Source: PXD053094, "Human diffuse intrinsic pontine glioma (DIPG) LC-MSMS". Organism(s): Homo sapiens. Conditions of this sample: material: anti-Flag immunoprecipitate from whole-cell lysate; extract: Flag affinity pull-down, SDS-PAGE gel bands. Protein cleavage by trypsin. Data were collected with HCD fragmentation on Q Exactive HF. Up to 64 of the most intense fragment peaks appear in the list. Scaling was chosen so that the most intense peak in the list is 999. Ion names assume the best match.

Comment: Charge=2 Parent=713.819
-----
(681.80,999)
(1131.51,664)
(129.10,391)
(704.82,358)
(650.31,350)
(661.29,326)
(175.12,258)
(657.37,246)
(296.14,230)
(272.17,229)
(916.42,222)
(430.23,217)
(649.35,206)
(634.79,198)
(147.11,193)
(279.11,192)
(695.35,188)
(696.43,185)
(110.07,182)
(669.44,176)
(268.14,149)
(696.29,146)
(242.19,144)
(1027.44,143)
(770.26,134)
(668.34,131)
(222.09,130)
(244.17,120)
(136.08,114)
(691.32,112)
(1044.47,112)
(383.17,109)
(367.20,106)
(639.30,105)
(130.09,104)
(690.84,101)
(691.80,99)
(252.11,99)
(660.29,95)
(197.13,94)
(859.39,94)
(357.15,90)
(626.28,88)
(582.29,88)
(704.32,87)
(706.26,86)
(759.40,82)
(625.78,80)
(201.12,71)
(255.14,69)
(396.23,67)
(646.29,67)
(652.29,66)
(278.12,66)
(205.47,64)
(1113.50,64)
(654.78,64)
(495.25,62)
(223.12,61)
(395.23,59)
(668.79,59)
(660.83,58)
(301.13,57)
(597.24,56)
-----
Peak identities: 147.11: y(1), 367.20: y(3), 495.25: y(4), 582.29: y(5), 639.30: y(6), 859.39: y(8), 916.42: y(9), 1044.47: y(10), 1131.51: y(11), 634.79: y(12)(2+), 296.14: b(2), 383.17: b(3), 129.10: y(1)-H2O, 130.09: y(1)-NH3, 1027.44: y(10)-NH3, 1113.50: y(11)-H2O, 625.78: y(12)-H2O(2+), 626.28: y(12)-NH3(2+), 278.12: b(2)-H2O, 268.14: a(2), 704.82: precursor-H2O(2+), 110.07: imm H, 136.08: imm Y
Likeliest peptide: (cam)-THSQGGYGSQGYK
Estimated probability: 0.75
Alternative assignments: none of these (prob. 0.25)